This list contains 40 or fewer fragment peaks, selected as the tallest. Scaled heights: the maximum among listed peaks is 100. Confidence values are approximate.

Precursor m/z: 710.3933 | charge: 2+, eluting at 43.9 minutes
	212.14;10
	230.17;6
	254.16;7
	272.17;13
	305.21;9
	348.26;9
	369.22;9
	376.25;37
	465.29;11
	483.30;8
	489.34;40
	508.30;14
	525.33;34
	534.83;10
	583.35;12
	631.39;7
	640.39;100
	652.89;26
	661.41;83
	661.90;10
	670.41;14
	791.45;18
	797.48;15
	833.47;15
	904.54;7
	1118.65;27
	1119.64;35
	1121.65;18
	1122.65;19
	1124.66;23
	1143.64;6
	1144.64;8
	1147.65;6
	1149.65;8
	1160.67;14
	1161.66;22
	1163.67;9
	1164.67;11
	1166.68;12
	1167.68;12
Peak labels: 272.17 (y2+), 525.33 (y4+), 376.25 (b1+), 489.34 (b2+), 254.16 (y2-H2O+), 508.30 (y4-NH3+), 833.47 (y7-H3PO4+), 797.48 (b5-H3PO4+), 348.26 (a1+), 661.41 (prec-H3PO4++), 305.21 (whole tag)
Candidates:
1. [TMTpro]-ALPQT[Phospho]PRPR - 0.99
Chemical formula: C53[13C]7H104N17[15N]2O18P
Calculated mass: 1418.7720 Da
Precursor error: +0.0 ppm
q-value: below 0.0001
Protein: Serine/arginine repetitive matrix protein 2 (SRRM2, Q9UQ35)
Protein positions: 1488-1496
Taxon: Homo sapiens
Measured neutral mass: 1418.772 Da
Stretches of unproven order: P3-T5, P6-R7, P8-R9

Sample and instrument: Source organism: Homo sapiens. Sample conditions: material: cortical organoids. The protease used was trypsin. MS2 spectra: HCD, acquired on Orbitrap Fusion Lumos.